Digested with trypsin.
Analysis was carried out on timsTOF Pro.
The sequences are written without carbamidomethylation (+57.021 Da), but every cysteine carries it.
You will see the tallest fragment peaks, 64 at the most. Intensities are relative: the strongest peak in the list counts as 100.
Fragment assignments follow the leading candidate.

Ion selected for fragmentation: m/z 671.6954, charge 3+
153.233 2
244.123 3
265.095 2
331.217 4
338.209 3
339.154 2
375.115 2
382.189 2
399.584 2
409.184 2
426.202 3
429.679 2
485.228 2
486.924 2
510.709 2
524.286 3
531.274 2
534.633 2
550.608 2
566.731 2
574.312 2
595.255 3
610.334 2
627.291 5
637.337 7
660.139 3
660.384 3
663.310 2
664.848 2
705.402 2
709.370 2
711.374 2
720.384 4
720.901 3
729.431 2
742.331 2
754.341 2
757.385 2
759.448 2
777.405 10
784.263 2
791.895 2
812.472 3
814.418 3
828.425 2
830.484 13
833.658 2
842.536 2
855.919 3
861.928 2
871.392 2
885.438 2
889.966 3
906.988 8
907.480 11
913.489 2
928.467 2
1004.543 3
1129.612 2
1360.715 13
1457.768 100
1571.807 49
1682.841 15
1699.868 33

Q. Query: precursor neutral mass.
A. 2012.064 Da; that is (m/z − 1.00728) times 3.

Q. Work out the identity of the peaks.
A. 331.217 y2 +RR; 660.384 y5 +ITD; 759.448 y6 +V; 830.484 y7 +A; 637.337 y12^2; 1360.715 y13 +S; 1457.768 y14 +P; 1571.807 y15 +N; 1699.868 y16 +Q; 906.988 y17^2 +I; 1682.841 b17; 812.472 y7-H2O; 928.467 y8-NH3; 720.384 y14-H2O^2; 777.405 y15-H2O^2

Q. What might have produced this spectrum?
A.
1. TVIQNPSGAVTDAVITDRR	confident

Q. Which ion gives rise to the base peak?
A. You are looking at y14 at m/z 1457.768, which corresponds to the last 14 residues (PSGAVTDAVITDRR), charge 1+.

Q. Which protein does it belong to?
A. Filamin-A isoform X1 (LOC100380643, A0A1S3LGS3, Salmo salar), residues 1204 to 1222; number of other genes with the same peptide: 1.

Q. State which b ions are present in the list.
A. b17.